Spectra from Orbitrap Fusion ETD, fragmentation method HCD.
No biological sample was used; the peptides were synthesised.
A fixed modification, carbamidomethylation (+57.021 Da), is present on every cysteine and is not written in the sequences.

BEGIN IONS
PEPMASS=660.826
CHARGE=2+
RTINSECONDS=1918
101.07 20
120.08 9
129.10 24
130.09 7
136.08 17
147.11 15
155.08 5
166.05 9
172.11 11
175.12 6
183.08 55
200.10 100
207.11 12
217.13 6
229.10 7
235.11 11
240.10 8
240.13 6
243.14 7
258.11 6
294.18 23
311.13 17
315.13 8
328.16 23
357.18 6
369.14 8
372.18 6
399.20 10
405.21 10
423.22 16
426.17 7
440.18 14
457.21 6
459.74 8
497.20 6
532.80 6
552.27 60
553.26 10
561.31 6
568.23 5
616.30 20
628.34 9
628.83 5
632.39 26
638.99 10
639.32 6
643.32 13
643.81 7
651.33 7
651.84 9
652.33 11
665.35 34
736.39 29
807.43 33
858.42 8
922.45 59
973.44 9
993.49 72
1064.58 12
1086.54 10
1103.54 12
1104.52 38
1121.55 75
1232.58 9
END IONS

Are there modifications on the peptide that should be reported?
No.

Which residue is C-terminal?
Lysine (K).

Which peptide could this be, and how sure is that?
1. AQQADAALEEFK 99%

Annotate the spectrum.
101.07: imm(Q), 120.08: imm(F), 129.10: y1-H2O, 130.09: y1-NH3, 147.11: y1, 172.11: a2, 183.08: b2-NH3, 200.10: b2, 243.14: int LE, 258.11: int ADA, 294.18: y2, 311.13: b3-NH3, 315.13: int QAD, 328.16: b3, 372.18: int LEE, 399.20: b4, 405.21: y3-H2O, 423.22: y3, 497.20: b5-NH3, 552.27: y4, 568.23: b6-NH3, 616.30: y11-H2O²⁺, 665.35: y5, 736.39: y6, 807.43: y7, 922.45: y8, 993.49: y9, 1103.54: y10-H2O, 1104.52: y10-NH3, 1121.55: y10, 1232.58: y11-NH3

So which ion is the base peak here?
The peak at m/z 200.10 belongs to b2, i.e. the first 2 residues (AQ), charge 1+.

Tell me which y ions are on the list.
y1, y2, y3, y4, y5, y6, y7, y8, y9 and y10.

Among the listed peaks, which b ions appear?
b2, b3 and b4.